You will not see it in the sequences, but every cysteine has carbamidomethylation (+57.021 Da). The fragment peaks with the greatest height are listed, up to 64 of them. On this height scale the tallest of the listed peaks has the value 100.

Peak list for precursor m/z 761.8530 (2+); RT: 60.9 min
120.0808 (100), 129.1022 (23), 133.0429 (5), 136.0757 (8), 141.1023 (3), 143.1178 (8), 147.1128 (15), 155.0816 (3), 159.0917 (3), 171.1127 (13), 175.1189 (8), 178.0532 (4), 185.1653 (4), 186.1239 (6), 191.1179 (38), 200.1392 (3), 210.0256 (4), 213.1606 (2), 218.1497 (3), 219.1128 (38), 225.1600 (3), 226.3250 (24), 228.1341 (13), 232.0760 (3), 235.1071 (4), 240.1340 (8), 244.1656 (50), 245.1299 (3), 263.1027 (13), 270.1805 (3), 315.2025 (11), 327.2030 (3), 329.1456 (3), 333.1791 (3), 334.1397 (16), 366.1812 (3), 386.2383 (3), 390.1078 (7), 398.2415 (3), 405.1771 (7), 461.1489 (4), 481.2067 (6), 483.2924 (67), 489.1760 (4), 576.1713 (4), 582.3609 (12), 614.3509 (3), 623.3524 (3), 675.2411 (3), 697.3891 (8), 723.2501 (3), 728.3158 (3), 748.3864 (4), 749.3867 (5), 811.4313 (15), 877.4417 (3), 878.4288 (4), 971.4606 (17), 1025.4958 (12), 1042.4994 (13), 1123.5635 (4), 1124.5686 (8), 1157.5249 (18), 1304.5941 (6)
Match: FAFDACNDVPAAPK
How sure: 0.99
PTMs: only the fixed ones
Formula: C68H99N17O21S
Mass error: -0.5 ppm
Matched intensity: 73%
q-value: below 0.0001
Neutral mass: 1521.691 Da
Matched peaks: immonium F 120.08 | y1-H2O+ 129.10 | immonium C(cam) 133.04 | y1+ 147.11 | a2+ 191.12 | b2+ 219.11 | internal AC 232.08 | internal FD-CO 235.11 | internal PAA 240.13 | y2+ 244.17 | internal FD 263.10 | y3+ 315.20 | internal NDV 329.15 | internal AFD 334.14 | b3+ 366.18 | y4+ 386.24 | internal CND 390.11 | internal AFDA 405.18 | b4+ 481.21 | y5+ 483.29 | internal CNDV 489.18 | y6+ 582.36 | y7+ 697.39 | y8+ 811.43 | y9+ 971.46 | y10+ 1042.50 | y11+ 1157.52 | y12+ 1304.59
Likely co-fragmented peptide: AVVQVFEGTSGIDAK (2+), giving b2+ 171.11 | y2+ 218.15 | b3+ 270.18 | y3+ 333.18 | b4+ 398.24 | y8+ 748.39 | y11+ 1123.56

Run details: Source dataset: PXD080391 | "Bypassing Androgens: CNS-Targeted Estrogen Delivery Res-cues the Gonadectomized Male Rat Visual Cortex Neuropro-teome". This one is from Rattus norvegicus. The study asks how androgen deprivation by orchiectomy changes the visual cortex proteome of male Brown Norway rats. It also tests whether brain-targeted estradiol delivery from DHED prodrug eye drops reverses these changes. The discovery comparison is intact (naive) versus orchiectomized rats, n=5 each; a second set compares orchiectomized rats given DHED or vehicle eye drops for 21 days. The digest was prepared with trypsin. Instrument of acquisition: Orbitrap Exploris 480.